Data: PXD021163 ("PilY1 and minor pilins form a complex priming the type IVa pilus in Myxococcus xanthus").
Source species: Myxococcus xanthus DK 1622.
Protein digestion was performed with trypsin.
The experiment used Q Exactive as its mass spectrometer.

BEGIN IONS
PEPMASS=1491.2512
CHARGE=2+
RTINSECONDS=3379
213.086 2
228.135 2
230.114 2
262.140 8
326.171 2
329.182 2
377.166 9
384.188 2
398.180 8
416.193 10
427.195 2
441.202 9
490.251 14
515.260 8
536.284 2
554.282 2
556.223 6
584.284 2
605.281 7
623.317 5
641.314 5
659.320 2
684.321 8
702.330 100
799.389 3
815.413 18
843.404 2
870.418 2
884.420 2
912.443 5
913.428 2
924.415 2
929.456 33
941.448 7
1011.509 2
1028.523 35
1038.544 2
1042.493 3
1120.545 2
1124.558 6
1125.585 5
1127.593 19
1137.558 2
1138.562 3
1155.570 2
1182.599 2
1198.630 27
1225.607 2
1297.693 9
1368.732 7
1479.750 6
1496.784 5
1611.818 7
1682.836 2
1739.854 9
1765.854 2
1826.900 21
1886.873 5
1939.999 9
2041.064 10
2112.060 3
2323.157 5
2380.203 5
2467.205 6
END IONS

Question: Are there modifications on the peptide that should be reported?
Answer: Negative.

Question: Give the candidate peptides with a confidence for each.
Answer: WTQVSGPNATISGADQAVAVVNLPDLDDK (99%)

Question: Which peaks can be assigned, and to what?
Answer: {"internal PD": 213.086, "internal QV": 228.135, "internal TQ": 230.114, "y2": 262.140, "internal LPD": 326.171, "internal TQV": 329.182, "y3": 377.166, "internal PNAT": 384.188, "b3-H2O": 398.180, "b3": 416.193, "y4": 490.251, "b4": 515.260, "internal PDLDD": 556.223, "b5-H2O": 584.284, "y5": 605.281, "b6-H2O": 641.314, "b6": 659.320, "y6-H2O": 684.321, "y6": 702.330, "y7": 815.413, "b8": 870.418, "y8-NH3": 912.443, "b9-NH3": 924.415, "y8": 929.456, "b9": 941.448, "y9-NH3": 1011.509, "y9": 1028.523, "b10": 1042.493, "y10": 1127.593, "b11-H2O": 1137.558, "b11-NH3": 1138.562, "b11": 1155.570, "y11": 1198.630, "y12": 1297.693, "y13": 1368.732, "y14-NH3": 1479.750, "y14": 1496.784, "y15": 1611.818, "y16": 1682.836, "y17": 1739.854, "b18-H2O": 1765.854, "y18": 1826.900, "y19": 1939.999, "y20": 2041.064, "y21": 2112.060, "y23": 2323.157, "y24": 2380.203, "y25": 2467.205}